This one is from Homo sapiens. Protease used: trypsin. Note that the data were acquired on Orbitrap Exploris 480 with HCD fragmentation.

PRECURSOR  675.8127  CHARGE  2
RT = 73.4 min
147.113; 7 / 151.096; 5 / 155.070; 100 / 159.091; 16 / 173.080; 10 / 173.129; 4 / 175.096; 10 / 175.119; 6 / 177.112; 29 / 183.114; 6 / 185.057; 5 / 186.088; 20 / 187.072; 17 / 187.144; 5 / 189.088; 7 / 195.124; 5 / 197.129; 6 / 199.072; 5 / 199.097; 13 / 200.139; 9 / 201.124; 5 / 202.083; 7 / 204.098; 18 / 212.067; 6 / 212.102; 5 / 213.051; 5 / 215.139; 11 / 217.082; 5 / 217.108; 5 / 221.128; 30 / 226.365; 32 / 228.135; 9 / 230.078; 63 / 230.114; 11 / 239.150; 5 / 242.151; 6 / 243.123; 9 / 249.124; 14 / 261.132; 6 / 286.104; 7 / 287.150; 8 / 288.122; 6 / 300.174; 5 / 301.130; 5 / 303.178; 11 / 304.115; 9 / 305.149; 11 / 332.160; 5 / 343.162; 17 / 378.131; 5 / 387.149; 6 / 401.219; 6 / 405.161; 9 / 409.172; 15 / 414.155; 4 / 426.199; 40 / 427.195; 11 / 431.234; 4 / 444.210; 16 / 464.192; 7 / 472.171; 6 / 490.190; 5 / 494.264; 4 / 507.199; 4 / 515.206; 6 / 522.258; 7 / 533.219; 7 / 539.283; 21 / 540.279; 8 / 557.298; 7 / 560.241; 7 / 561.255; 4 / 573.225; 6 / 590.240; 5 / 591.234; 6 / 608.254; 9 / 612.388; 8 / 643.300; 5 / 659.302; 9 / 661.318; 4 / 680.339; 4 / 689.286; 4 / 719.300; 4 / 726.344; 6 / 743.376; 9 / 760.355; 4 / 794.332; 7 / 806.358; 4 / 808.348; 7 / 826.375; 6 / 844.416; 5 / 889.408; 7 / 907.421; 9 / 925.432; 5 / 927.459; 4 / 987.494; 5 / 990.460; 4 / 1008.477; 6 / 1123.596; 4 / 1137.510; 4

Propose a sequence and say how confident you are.
#1 DNLTLWTSDTQG (very high, 99%)

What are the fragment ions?
Imm-W (159.091), y2-18 (186.088), y2-17 (187.072), a2 (202.083), y2 (204.098), b2-18 (212.067), b2-17 (213.051), b2 (230.078), internal TSD-18 (286.104), y3-17 (288.122), internal TSD (304.115), y3 (305.149), b3 (343.162), internal TLW (401.219), internal TSDT (405.161), b4-18 (426.199), b4 (444.210), y5 (507.199), b5-18 (539.283), b5 (557.298), y6-18 (590.240), y6-17 (591.234), y6 (608.254), b6-17 (726.344), b6 (743.376), y7 (794.332), b7 (844.416), y8-18 (889.408), y8 (907.421), y9-18 (990.460), y9 (1008.477)